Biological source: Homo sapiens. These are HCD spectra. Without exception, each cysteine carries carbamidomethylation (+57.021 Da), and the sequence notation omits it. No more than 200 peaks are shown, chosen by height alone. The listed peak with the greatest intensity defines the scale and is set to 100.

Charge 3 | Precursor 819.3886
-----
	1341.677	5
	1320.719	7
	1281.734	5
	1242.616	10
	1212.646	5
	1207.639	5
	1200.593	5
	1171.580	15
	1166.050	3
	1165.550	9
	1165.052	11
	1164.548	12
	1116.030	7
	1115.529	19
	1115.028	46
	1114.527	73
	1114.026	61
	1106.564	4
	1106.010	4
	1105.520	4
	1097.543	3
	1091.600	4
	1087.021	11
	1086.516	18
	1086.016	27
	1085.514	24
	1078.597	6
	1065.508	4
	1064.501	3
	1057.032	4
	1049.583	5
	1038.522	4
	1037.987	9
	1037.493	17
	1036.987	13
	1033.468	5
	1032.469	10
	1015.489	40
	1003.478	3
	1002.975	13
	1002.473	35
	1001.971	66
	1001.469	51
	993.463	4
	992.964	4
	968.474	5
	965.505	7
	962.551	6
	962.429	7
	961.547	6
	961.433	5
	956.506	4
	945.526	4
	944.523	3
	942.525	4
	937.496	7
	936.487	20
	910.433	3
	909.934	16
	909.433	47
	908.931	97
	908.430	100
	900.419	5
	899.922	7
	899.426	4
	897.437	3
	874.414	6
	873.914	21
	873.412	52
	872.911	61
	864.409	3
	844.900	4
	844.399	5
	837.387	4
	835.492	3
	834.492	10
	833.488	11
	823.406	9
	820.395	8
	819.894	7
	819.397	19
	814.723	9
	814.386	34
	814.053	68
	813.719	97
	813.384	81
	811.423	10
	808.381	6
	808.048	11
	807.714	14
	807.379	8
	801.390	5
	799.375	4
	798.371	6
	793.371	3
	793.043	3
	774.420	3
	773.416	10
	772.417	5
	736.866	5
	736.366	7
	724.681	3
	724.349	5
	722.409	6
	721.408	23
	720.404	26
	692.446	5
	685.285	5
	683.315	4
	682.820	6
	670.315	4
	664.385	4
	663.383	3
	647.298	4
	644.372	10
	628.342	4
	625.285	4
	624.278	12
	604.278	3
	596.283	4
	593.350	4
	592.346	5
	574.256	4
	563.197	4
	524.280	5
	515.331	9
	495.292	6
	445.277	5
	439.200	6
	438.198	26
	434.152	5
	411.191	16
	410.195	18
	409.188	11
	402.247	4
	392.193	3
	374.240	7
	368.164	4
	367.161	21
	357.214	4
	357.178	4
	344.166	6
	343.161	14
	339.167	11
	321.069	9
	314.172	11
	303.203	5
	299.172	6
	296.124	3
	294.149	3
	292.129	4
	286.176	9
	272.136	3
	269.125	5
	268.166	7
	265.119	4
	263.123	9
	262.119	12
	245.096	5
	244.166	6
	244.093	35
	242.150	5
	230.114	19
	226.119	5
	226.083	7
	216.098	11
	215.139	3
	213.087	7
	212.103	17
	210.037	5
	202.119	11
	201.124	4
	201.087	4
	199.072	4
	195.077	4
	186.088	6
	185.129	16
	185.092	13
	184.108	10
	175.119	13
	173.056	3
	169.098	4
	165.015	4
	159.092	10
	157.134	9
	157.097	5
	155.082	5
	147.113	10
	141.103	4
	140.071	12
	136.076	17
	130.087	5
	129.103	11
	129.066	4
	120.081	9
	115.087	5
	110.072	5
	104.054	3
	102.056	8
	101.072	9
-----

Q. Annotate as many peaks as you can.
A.
a1	101.072
imm E	102.056
internal AG	129.066
imm Y	136.076
internal PA-28	141.103
internal GP	155.082
imm W	159.092
internal PA	169.098
y1	175.119
a2	202.119
b2-18	212.103
b2-17	213.087
internal AGS	216.098
internal GPA	226.119
b2	230.114
internal YT	265.119
b3-18	269.125
y2-17	272.136
b4-17	367.161
b4-17 isotope	368.164
y3	402.247
b5-17	438.198
b5-17 isotope	439.200
y4	515.331
b6-17	624.278
b6-17 isotope	625.285
y5	644.372
y11(2+)	736.366
y11(2+) isotope	736.866
y6	773.416
y6 isotope	774.420
parent-18(3+)	813.384
parent-18(3+) isotope	813.719
parent-18(3+) 2nd isotope	814.053
parent-18(3+) 3rd isotope	814.386
y13(2+)	844.399
y13(2+) isotope	844.900
y14(2+)	872.911
y14(2+) isotope	873.412
y14(2+) 2nd isotope	873.914
y14(2+) 3rd isotope	874.414
y15-18(2+)	899.426
y15-17(2+)	899.922
y15-17(2+) isotope	900.419
y15(2+)	908.430
y15(2+) isotope	908.931
y15(2+) 2nd isotope	909.433
y15(2+) 3rd isotope	909.934
y7	936.487
y7 isotope	937.496
y16-17(2+)	992.964
y16-17(2+) isotope	993.463
y16(2+)	1001.469
y16(2+) isotope	1001.971
y16(2+) 2nd isotope	1002.473
y16(2+) 3rd isotope	1002.975
y17(2+)	1036.987
y17(2+) isotope	1037.493
y17(2+) 2nd isotope	1037.987
y18(2+)	1085.514
y18(2+) isotope	1086.016
y18(2+) 2nd isotope	1086.516
y18(2+) 3rd isotope	1087.021
y19-17(2+)	1105.520
y19(2+)	1114.026
y19(2+) isotope	1114.527
y19(2+) 2nd isotope	1115.028
y19(2+) 3rd isotope	1115.529
y20(2+)	1164.548
y20(2+) isotope	1165.052
y20(2+) 2nd isotope	1165.550
y20(2+) 3rd isotope	1166.050
y9	1200.593

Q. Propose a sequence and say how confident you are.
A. QTGPAWAGSERDYTYEELLNR
P(correct): 99%

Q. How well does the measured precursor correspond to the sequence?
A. By calculation the m/z is 819.3874, which means an error of +1.4 ppm.

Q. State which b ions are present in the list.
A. b2.

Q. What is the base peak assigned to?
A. Peak m/z 908.430 -> y15(2+): the last 15 residues (AGSERDYTYEELLNR), charge 2+.

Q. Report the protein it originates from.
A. Eukaryotic translation initiation factor 2 subunit 2 (EIF2S2, P20042), residues 162 to 182.